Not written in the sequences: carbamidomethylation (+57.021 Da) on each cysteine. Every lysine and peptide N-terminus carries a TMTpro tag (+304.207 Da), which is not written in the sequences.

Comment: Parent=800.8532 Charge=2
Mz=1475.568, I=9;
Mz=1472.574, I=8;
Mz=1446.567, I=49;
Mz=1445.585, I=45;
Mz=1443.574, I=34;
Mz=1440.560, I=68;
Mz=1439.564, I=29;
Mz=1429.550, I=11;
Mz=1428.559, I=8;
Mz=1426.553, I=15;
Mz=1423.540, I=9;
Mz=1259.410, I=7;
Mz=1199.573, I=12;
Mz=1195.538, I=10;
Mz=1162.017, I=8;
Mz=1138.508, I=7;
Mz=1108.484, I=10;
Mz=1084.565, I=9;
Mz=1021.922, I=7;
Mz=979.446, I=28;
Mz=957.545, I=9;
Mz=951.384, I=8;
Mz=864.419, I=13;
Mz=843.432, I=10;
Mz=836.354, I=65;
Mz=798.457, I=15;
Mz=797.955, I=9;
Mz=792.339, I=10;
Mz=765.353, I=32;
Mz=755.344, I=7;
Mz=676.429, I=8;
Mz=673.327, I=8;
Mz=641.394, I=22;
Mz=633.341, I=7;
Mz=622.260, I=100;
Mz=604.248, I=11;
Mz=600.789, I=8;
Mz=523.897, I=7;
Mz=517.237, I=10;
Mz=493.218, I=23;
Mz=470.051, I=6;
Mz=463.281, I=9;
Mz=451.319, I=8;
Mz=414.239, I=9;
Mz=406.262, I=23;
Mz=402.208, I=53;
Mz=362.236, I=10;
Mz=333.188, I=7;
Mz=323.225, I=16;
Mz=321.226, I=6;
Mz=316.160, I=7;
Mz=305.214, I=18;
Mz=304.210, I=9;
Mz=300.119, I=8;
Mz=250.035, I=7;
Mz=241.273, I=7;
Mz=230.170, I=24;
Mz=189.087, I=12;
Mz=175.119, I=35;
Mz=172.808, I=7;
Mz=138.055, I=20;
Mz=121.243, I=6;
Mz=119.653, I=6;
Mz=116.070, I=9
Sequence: GCQDVDECASR (very strong)
Modified residues: only the fixed ones; Formula: C55[13C]7H102N18[15N]2O25S2; Theoretical neutral mass: 1599.6942 Da; Precursor mass error: -1.5 ppm; Intensity explained: 35%; Bonds covered: 8 of 10; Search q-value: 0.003; Protein match: Latent-transforming growth factor beta-binding protein 2 (LTBP2, Q14767); Organism: Homo sapiens; Neutral mass: 1599.692 Da
Peak identities:
Mz=1475.568, I=9, id=none;
Mz=1472.574, I=8, id=none;
Mz=1446.567, I=49, id=none;
Mz=1445.585, I=45, id=none;
Mz=1443.574, I=34, id=none;
Mz=1440.560, I=68, id=none;
Mz=1439.564, I=29, id=none;
Mz=1429.550, I=11, id=none;
Mz=1428.559, I=8, id=none;
Mz=1426.553, I=15, id=none;
Mz=1423.540, I=9, id=none;
Mz=1259.410, I=7, id=none;
Mz=1199.573, I=12, id=none;
Mz=1195.538, I=10, id=none;
Mz=1162.017, I=8, id=none;
Mz=1138.508, I=7, id=none;
Mz=1108.484, I=10, id=b7;
Mz=1084.565, I=9, id=none;
Mz=1021.922, I=7, id=none;
Mz=979.446, I=28, id=b6;
Mz=957.545, I=9, id=none;
Mz=951.384, I=8, id=y8;
Mz=864.419, I=13, id=b5;
Mz=843.432, I=10, id=none;
Mz=836.354, I=65, id=y7;
Mz=798.457, I=15, id=none;
Mz=797.955, I=9, id=none;
Mz=792.339, I=10, id=prec-NH3 2+;
Mz=765.353, I=32, id=b4;
Mz=755.344, I=7, id=none;
Mz=676.429, I=8, id=none;
Mz=673.327, I=8, id=none;
Mz=641.394, I=22, id=none;
Mz=633.341, I=7, id=none;
Mz=622.260, I=100, id=y5;
Mz=604.248, I=11, id=y5-H2O;
Mz=600.789, I=8, id=none;
Mz=523.897, I=7, id=none;
Mz=517.237, I=10, id=none;
Mz=493.218, I=23, id=y4;
Mz=470.051, I=6, id=none;
Mz=463.281, I=9, id=none;
Mz=451.319, I=8, id=none;
Mz=414.239, I=9, id=none;
Mz=406.262, I=23, id=none;
Mz=402.208, I=53, id=none;
Mz=362.236, I=10, id=b1;
Mz=333.188, I=7, id=y3;
Mz=323.225, I=16, id=none;
Mz=321.226, I=6, id=none;
Mz=316.160, I=7, id=y3-NH3;
Mz=305.214, I=18, id=cleaved tag;
Mz=304.210, I=9, id=none;
Mz=300.119, I=8, id=none;
Mz=250.035, I=7, id=none;
Mz=241.273, I=7, id=none;
Mz=230.170, I=24, id=none;
Mz=189.087, I=12, id=none;
Mz=175.119, I=35, id=y1;
Mz=172.808, I=7, id=none;
Mz=138.055, I=20, id=none;
Mz=121.243, I=6, id=none;
Mz=119.653, I=6, id=none;
Mz=116.070, I=9, id=none

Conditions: The material is from Homo sapiens. Digestion was done with trypsin. The fragmentation method was HCD, and the measurements were made on Orbitrap Exploris 480.